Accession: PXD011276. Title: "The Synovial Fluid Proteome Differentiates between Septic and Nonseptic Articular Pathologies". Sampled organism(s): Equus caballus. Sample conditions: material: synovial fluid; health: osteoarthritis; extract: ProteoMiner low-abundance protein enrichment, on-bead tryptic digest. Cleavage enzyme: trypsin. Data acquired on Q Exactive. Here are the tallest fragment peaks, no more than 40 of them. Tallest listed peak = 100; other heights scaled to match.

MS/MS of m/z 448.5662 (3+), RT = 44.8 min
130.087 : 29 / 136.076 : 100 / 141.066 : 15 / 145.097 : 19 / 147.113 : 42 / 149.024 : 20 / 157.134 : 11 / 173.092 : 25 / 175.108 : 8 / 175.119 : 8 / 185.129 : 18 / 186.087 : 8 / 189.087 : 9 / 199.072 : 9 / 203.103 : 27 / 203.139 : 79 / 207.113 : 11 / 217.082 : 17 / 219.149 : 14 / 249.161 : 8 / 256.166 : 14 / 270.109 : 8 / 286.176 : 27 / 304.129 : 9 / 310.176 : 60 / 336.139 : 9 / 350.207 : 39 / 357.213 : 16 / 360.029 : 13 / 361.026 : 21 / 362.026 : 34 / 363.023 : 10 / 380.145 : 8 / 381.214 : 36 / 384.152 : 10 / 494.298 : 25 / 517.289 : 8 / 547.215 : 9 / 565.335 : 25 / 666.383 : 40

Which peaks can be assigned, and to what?
y1 +K 147.113; y2 +Y 310.176; y3 +A 381.214; y4 +L 494.298; y5 +A 565.335; y6 +T 666.383; b3 +GGA 186.087; y1-NH3 130.087; b5-H2O 384.152; b6-H2O 547.215; int. TA-CO 145.097; int. AL-CO 157.134; int. TA 173.092; int. AL 185.129; int. SE-CO 189.087; int. SE-H2O 199.072; int. SE 217.082; int. ALA 256.166; int. ITA 286.176; int. TALA 357.213; int. SEY 380.145; immonium Y 136.076

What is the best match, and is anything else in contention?
  GGASEYITALAYK (secure)